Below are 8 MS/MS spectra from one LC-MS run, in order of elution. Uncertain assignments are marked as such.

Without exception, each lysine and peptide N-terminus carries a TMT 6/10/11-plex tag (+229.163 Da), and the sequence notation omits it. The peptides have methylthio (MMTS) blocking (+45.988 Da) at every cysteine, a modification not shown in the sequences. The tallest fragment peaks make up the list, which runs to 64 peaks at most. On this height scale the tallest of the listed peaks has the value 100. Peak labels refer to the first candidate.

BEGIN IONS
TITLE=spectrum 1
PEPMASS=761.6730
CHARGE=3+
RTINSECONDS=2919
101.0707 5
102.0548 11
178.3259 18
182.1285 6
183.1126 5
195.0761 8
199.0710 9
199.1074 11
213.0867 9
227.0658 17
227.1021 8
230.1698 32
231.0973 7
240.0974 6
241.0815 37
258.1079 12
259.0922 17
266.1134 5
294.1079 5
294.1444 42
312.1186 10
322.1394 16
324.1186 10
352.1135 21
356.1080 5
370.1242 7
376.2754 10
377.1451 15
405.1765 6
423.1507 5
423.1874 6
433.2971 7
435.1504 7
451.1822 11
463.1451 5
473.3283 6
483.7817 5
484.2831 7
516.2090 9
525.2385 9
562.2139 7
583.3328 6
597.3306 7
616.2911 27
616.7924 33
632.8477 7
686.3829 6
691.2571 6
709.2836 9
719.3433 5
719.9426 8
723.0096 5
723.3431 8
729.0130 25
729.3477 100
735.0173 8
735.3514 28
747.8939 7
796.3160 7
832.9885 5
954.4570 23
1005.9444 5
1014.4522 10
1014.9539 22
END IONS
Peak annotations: y(1) +K at 376.2754; y(2) +G at 433.2971; y(7) at 954.4570; b(5) at 709.2836; b(6) +S at 796.3160; b(8)++ +PR at 525.2385; y(11)-H2O++ at 735.3514; b(10)-H3PO4++ at 616.2911; parent-H3PO4+++ at 729.0130; immonium E at 102.0548; whole tag at 230.1698; b(10)-H3PO4++ M+1 at 616.7924
Sequence: SCGGESPRLS(+79.97)PCSSTGK
Match confidence: 0.90
Lower-ranked matches: -
Precursor mass error: +0.1 ppm | Explained intensity: 27%

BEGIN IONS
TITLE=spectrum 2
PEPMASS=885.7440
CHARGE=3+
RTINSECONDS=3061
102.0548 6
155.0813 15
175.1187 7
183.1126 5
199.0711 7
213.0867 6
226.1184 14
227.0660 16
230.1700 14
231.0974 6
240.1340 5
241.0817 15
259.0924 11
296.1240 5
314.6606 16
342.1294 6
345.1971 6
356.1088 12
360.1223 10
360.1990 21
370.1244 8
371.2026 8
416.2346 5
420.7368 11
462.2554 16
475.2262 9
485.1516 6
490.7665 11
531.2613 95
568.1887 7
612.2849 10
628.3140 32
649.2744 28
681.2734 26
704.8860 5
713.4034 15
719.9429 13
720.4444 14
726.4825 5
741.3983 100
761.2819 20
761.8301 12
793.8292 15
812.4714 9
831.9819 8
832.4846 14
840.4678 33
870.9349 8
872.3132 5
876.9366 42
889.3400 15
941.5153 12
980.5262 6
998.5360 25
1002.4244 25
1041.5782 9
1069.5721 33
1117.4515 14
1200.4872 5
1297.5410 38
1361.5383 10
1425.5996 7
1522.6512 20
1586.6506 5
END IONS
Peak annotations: y(1) +R at 175.1187; y(3) +AN at 360.1990; y(4) +D at 475.2262; y(5) +H at 612.2849; y(6) +C at 761.2819; y(7) +Q at 889.3400; y(8) +L at 1002.4244; y(9) +D at 1117.4515; y(11) +PM(+15.99) at 1361.5383; y(11)++ at 681.2734; y(14) +PGA at 1586.6506; y(14)++ at 793.8292; b(1) +D at 345.1971; b(2) +A at 416.2346; b(3) +D at 531.2613; b(4) +P at 628.3140; b(5) +L at 741.3983; b(6) +V at 840.4678; b(7) +T at 941.5153; b(8) +G at 998.5360; b(9) +A at 1069.5721; y(7)-NH3 at 872.3132; y(10)-CH4SO at 1200.4872; y(11)-CH4SO at 1297.5410; y(11)-CH4SO++ at 649.2744; y(13)-CH4SO at 1425.5996; y(14)-CH4SO at 1522.6512; y(14)-CH4SO++ at 761.8301; b(8)-H2O at 980.5262; a(5) at 713.4034; a(6) at 812.4714; a(9) at 1041.5782; int PG at 155.0813; int DP at 213.0867; int GAP at 226.1184; int PM(+15.99)D at 360.1223; whole tag at 230.1700
Sequence: DADPLVTGAPGAPM(+15.99)DLQCHDANR
Match confidence: 0.99
Lower-ranked matches: -
Precursor mass error: +0.4 ppm | Explained intensity: 72%

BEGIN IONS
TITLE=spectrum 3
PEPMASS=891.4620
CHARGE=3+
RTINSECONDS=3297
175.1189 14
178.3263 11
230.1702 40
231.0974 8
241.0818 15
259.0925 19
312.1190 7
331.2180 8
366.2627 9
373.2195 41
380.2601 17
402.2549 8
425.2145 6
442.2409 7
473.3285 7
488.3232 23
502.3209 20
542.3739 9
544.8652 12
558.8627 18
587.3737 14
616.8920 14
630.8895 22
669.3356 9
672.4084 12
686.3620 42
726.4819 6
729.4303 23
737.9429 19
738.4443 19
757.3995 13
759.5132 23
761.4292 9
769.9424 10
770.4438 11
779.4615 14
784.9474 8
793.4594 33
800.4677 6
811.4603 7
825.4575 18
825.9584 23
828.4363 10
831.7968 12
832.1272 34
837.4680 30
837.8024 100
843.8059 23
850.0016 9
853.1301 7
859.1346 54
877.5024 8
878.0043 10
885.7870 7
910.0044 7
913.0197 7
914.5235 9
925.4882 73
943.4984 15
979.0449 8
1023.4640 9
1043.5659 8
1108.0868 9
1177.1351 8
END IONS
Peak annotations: y(1) +R at 175.1189; y(3) +PT at 373.2195; y(9) at 1023.4640; b(1) +T at 331.2180; b(2) +A at 402.2549; b(3) +K at 759.5132; b(3)++ at 380.2601; b(5)++ +PF at 502.3209; b(6)++ +L at 558.8627; b(7)++ +G at 587.3737; b(8)++ +S at 630.8895; b(10)++ +M(+15.99)N at 761.4292; b(11)++ +Q at 825.4575; y(4)-H3PO4 at 442.2409; y(6)-H3PO4 at 686.3620; y(7)-H3PO4 at 757.3995; y(8)-H3PO4 at 828.4363; y(9)-H3PO4 at 925.4882; parent-NH3+++ at 885.7870; whole tag at 230.1702; b(11)++ M+1 at 825.9584
Sequence: TAKPFLGSM(+15.99)NQPAAPFS(+79.97)PTR
Match confidence: 0.99
Lower-ranked matches: -
Precursor mass error: +1.6 ppm | Explained intensity: 39%

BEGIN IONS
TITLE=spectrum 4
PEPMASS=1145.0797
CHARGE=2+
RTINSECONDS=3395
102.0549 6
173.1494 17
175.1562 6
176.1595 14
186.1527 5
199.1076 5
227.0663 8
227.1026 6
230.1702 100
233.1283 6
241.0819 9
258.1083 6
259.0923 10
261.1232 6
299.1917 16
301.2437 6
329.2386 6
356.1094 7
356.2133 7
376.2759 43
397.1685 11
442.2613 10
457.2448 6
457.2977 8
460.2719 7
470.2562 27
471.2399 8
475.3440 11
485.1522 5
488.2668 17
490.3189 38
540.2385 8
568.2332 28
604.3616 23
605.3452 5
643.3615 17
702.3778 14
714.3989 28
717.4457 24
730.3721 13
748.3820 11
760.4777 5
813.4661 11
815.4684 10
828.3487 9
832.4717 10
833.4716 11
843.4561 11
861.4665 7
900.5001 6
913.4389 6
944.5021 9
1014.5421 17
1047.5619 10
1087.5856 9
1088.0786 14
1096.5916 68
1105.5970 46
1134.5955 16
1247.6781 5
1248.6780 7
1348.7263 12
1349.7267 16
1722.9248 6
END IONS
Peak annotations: y(1) +K at 376.2759; y(2) +N at 490.3189; y(3) +N at 604.3616; y(4) +I at 717.4457; y(5) +D at 832.4717; y(7) +SQ at 1047.5619; y(8) +S at 1134.5955; y(9) +L at 1247.6781; y(10) +T at 1348.7263; y(13)++ +PYI at 861.4665; b(1) +S(+79.97) at 397.1685; b(3) +GN at 568.2332; b(5) +PY at 828.3487; b(2)-H3PO4 at 356.2133; b(3)-H3PO4 at 470.2562; b(5)-H3PO4 at 730.3721; b(6)-H3PO4 at 843.4561; b(7)-H3PO4 at 944.5021; a(3) at 540.2385; whole tag at 230.1702; y(5) M+1 at 833.4716; y(9) M+1 at 1248.6780; y(10) M+1 at 1349.7267
Sequence: S(+79.97)GNPYITLSSQDINNK
Match confidence: 0.99
Lower-ranked matches: -
Precursor mass error: -0.3 ppm | Explained intensity: 48%

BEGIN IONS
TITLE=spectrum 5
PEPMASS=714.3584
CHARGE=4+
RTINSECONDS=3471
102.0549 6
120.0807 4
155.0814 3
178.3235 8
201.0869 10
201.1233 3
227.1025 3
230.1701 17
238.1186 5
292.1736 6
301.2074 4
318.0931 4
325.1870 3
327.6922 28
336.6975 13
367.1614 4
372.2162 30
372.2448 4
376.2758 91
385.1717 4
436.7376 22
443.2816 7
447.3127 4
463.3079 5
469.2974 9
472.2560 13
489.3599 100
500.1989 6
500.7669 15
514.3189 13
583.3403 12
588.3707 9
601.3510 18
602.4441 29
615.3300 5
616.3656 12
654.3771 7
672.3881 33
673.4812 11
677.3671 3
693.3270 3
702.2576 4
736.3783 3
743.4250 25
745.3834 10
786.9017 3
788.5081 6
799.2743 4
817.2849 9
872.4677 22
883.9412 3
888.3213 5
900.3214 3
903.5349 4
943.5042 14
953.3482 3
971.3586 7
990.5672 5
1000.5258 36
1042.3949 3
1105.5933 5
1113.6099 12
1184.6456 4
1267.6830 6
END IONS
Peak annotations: y(1) +K at 376.2758; y(2) +L at 489.3599; y(3) +L at 602.4441; y(4) +A at 673.4812; y(5) +D at 788.5081; y(6) +D at 903.5349; y(7) +S at 990.5672; y(8) +D at 1105.5933; y(12)++ at 745.3834; b(1) +A at 301.2074; b(2) +A at 372.2448; b(3) +A at 443.2816; b(4) +A at 514.3189; b(5) +S at 601.3510; b(6) +A at 672.3881; b(7) +A at 743.4250; b(8) +E at 872.4677; b(9) +A at 943.5042; b(10) +G at 1000.5258; b(11) +I at 1113.6099; b(12) +A at 1184.6456; y(12)-H2O++ at 736.3783; y(13)-H3PO4++ at 786.9017; b(5)-H2O at 583.3403; b(6)-H2O at 654.3771; b(13)-H3PO4 at 1267.6830; int PG at 155.0814; int AE at 201.0869; int DSD at 318.0931; int PGTE at 385.1717; int PGTED at 500.1989; immonium E at 102.0549; whole tag at 230.1701
Sequence: AAAASAAEAGIAT(+79.97)PGTEDSDDALLK
Match confidence: 0.95
Lower-ranked matches: -
Precursor mass error: -0.2 ppm | Explained intensity: 68%

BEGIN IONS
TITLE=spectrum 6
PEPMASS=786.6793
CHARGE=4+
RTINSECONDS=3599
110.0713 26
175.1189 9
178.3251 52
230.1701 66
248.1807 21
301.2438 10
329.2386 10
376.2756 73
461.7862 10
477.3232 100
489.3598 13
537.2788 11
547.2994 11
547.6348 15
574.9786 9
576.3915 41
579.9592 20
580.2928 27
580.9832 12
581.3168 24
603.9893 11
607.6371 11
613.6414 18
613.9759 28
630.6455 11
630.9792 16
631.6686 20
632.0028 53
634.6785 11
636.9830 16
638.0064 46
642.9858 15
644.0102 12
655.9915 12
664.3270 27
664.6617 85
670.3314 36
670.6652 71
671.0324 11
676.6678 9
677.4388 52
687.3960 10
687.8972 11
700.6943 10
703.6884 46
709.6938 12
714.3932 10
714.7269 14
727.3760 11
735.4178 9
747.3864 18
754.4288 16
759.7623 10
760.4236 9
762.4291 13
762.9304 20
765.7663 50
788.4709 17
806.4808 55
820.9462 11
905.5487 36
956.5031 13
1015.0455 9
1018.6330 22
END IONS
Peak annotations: y(1) +K at 376.2756; y(2) +T at 477.3232; y(3) +V at 576.3915; y(4) +T at 677.4388; y(5) +E at 806.4808; y(6) +V at 905.5487; y(7) +L at 1018.6330; b(1) +V at 329.2386; b(4) +T(+79.97)GP at 664.3270; b(14)+++ at 579.9592; b(15)+++ +T at 613.6414; y(5)-H2O at 788.4709; b(7)-H3PO4++ at 461.7862; b(12)-H3PO4++ at 687.3960; b(12)-H2O++ at 727.3760; a(1) at 301.2438; immonium H at 110.0713; whole tag at 230.1701; b(14)+++ M+1 at 580.2928; b(15)+++ M+1 at 613.9759; b(12)-H3PO4++ M+1 at 687.8972
Sequence: VT(+79.97)GPRLSGGHSLHETSTVLVETVTK
Match confidence: 0.55
Lower-ranked matches: VTGPRLS(+79.97)GGHSLHETSTVLVETVTK [0.25]; VTGPRLSGGHS(+79.97)LHETSTVLVETVTK [0.15]

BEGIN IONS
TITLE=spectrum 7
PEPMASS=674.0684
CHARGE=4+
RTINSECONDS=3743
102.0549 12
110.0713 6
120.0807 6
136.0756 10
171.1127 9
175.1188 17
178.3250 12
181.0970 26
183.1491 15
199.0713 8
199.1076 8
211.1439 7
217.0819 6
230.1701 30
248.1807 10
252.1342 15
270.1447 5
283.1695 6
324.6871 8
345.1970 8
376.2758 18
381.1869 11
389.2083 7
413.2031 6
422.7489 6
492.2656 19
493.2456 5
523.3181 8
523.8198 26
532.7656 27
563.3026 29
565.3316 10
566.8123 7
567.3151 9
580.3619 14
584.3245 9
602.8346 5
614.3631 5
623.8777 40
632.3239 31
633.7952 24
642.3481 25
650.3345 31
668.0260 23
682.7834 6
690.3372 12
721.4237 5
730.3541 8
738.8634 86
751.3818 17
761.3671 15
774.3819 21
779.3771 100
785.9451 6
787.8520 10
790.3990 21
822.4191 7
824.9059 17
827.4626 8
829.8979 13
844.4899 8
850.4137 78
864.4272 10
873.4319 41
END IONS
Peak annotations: y(1) +R at 175.1188; y(4) +PHR at 565.3316; y(4)++ at 283.1695; y(11)++ at 682.7834; y(13)++ +PL at 787.8520; b(1) +D at 345.1970; b(2) +F at 492.2656; b(3) +A at 563.3026; b(4) +S at 650.3345; b(5) +E at 779.3771; b(6) +A at 850.4137; y(7)-H3PO4 at 844.4899; y(7)-H3PO4++ at 422.7489; y(9)-H3PO4++ at 532.7656; y(11)-H3PO4++ at 633.7952; y(12)-H3PO4++ at 690.3372; y(13)-H3PO4++ at 738.8634; y(14)-H3PO4++ at 774.3819; y(15)-H3PO4++ at 824.9059; y(16)-H3PO4++ at 873.4319; b(4)-H2O at 632.3239; b(5)-H2O at 761.3671; a(5) at 751.3818; a(6) at 822.4191; int PT-CO at 171.1127; int PT-H2O at 181.0970; int PL-CO at 183.1491; int SE-H2O at 199.0713; int PT at 199.1076; int PL at 211.1439; int SE at 217.0819; int APT-H2O at 252.1342; int APT at 270.1447; int PLSD at 413.2031; int PTAPLS at 567.3151; immonium E at 102.0549; immonium H at 110.0713; immonium F at 120.0807; whole tag at 230.1701
Sequence: DFASEAPTAPLSDACPLS(+79.97)PHRR
Match confidence: 0.99
Lower-ranked matches: -
Precursor mass error: +3.8 ppm | Explained intensity: 72%

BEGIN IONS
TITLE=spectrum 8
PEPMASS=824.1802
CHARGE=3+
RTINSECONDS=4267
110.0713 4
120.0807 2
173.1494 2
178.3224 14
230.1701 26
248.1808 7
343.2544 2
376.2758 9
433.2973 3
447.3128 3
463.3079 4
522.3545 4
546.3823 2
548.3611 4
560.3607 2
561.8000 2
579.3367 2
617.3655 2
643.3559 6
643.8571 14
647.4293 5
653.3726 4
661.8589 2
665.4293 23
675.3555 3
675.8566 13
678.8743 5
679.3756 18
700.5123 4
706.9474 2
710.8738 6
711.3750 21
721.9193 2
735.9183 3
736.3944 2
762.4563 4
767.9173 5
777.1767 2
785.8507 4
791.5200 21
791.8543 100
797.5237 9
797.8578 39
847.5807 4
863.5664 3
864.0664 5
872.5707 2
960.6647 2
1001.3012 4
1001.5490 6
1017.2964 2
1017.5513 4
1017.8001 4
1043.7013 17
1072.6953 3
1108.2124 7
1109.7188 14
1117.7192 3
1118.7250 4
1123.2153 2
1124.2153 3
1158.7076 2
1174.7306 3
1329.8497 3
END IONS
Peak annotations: y(1) +K at 376.2758; y(2) +A at 447.3128; y(3) +T at 548.3611; y(4) +V at 647.4293; y(5) +D at 762.4563; y(6)++ +K at 560.3607; y(8) +PL at 1329.8497; y(8)++ at 665.4293; b(1) +L at 343.2544; b(2) +K at 700.5123; b(3) +F at 847.5807; b(4) +L at 960.6647; y(9)-H3PO4++ at 706.9474; b(5)-H3PO4 at 1043.7013; b(5)-H3PO4++ at 522.3545; b(9)-H3PO4++ at 863.5664; parent-H3PO4+++ at 791.5200; immonium F at 120.0807; whole tag at 230.1701; b(9)-H3PO4++ M+1 at 864.0664
Sequence: LKFLT(+79.97)PLKDVTAK
Match confidence: 0.99
Lower-ranked matches: -
Precursor mass error: +1.6 ppm | Explained intensity: 28%

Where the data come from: Species: Mus musculus. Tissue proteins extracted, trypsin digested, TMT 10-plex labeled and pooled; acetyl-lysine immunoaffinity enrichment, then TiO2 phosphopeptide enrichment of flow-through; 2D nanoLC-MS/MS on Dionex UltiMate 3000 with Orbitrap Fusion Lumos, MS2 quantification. Sample conditions: strain: C57BL/6J; material: quadriceps muscle; extract: TiO2 phosphopeptide enrichment (acetyl-lysine flow-through); sex: male; mixed groups: young, aged, aged + Corylin, pooled reference. Digested with trypsin. Measured on Orbitrap Fusion Lumos.